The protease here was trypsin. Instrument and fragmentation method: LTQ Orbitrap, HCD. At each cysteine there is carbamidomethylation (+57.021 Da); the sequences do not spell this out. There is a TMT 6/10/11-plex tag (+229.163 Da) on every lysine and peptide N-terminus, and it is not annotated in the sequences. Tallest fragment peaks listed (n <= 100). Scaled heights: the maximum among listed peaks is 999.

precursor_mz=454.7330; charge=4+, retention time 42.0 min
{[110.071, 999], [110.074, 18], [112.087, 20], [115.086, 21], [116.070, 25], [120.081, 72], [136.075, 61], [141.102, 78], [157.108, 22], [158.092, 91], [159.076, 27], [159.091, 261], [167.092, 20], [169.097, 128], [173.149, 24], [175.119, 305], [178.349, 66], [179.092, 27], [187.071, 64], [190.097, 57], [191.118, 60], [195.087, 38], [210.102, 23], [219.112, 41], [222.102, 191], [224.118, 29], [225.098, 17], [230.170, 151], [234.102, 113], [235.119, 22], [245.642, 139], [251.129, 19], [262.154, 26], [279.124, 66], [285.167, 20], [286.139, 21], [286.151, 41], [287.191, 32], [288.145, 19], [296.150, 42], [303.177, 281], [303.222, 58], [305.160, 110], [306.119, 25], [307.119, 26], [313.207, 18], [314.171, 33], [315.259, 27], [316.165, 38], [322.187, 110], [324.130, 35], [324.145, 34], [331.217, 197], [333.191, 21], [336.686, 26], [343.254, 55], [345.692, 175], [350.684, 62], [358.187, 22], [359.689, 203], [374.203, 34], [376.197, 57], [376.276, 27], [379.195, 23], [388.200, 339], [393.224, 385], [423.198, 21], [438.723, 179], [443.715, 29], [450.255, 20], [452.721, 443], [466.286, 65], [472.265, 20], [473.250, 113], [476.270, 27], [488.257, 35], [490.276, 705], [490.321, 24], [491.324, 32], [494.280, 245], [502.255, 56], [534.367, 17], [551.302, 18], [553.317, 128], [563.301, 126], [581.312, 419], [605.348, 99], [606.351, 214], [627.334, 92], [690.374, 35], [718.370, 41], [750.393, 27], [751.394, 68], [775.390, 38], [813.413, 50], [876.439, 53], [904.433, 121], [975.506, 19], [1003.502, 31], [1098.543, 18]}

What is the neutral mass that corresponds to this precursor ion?
1814.903 Da [(m/z − 1.00728) × 4].

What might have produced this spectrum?
TYSHGEVWHPAFR (high, 99%)

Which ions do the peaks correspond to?
m/z 110.071: immonium H
m/z 112.087: immonium R-NH3
m/z 120.081: immonium F
m/z 136.075: immonium Y
m/z 141.102: int PA-CO
m/z 157.108: y1-H2O
m/z 158.092: y1-NH3
m/z 159.076: int GE-CO
m/z 159.091: immonium W
m/z 167.092: int HG-CO
m/z 169.097: int PA
m/z 175.119: y1
m/z 187.071: int GE
m/z 191.118: int AF-CO
m/z 195.087: int HG
m/z 219.112: int AF
m/z 225.098: int SH
m/z 230.170: tag ion
m/z 235.119: int HP
m/z 245.642: y4(2+)
m/z 286.139: int GEV
m/z 296.150: int WH-CO
m/z 303.222: a1
m/z 305.160: y2-NH3
m/z 306.119: int HGE-H2O
m/z 314.171: y5(2+)
m/z 316.165: int PAF
m/z 322.187: y2
m/z 324.130: int HGE
m/z 324.145: int WH
m/z 331.217: b1
m/z 350.684: b4-H2O(2+)
m/z 359.689: b4(2+)
m/z 376.197: y3-NH3
m/z 379.195: b5-H2O(2+)
m/z 388.200: b5(2+)
m/z 393.224: y3
m/z 423.198: int HGEV
m/z 443.715: b6-H2O(2+)
m/z 452.721: b6(2+)
m/z 466.286: a2
m/z 472.265: y4-H2O
m/z 473.250: y4-NH3
m/z 476.270: b2-H2O
m/z 490.276: y4
m/z 494.280: b2
m/z 502.255: b7(2+)
m/z 553.317: a3
m/z 563.301: b3-H2O
m/z 581.312: b3
m/z 627.334: y5
m/z 690.374: a4
m/z 718.370: b4
m/z 775.390: b5
m/z 813.413: y6
m/z 876.439: a6
m/z 904.433: b6
m/z 975.506: a7
m/z 1003.502: b7
m/z 1098.543: y9